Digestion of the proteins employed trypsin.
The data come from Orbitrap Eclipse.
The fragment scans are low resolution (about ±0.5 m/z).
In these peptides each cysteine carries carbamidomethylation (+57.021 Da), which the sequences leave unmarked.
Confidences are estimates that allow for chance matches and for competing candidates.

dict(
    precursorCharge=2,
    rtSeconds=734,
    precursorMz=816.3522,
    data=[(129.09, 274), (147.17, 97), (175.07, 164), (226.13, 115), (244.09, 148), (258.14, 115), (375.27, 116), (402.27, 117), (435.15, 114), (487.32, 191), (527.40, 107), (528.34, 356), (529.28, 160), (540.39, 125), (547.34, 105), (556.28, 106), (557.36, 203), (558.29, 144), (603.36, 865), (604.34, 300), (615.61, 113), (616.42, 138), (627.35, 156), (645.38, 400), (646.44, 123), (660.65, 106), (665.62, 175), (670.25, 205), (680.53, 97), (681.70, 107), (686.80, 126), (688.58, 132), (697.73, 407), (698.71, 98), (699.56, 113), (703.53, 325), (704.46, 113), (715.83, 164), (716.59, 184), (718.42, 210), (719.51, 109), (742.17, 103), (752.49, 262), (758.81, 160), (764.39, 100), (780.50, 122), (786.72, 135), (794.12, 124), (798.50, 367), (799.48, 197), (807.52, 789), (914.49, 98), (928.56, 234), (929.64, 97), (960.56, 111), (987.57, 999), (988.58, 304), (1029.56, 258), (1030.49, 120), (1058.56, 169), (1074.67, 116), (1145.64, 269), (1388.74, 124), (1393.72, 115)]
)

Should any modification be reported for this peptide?
None to report.

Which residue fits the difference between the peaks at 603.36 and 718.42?
With a residue mass of 115.03, aspartate (D) matches the gap of 115.06.

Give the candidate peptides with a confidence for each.
DKGGESAPGDDPACQK (confident, 99%)

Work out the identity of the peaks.
- y1, 147.17
- y3, 435.15
- y5, 603.36
- y6, 718.42
- y9, 987.57
- y10, 1058.56
- y11, 1145.64
- y14, 1388.74
- b2, 244.09
- b5, 487.32
- b7, 645.38
- b10, 914.49
- b11, 1029.56
- b2-H2O, 226.13
- b6-H2O, 556.28
- b6-NH3, 557.36
- b7-H2O, 627.35
- precursor-H2O 2+, 807.52
- y5 M+1, 604.34
- b7 M+1, 646.44
- y6 M+1, 719.51
- y9 M+1, 988.58
- b11 M+1, 1030.49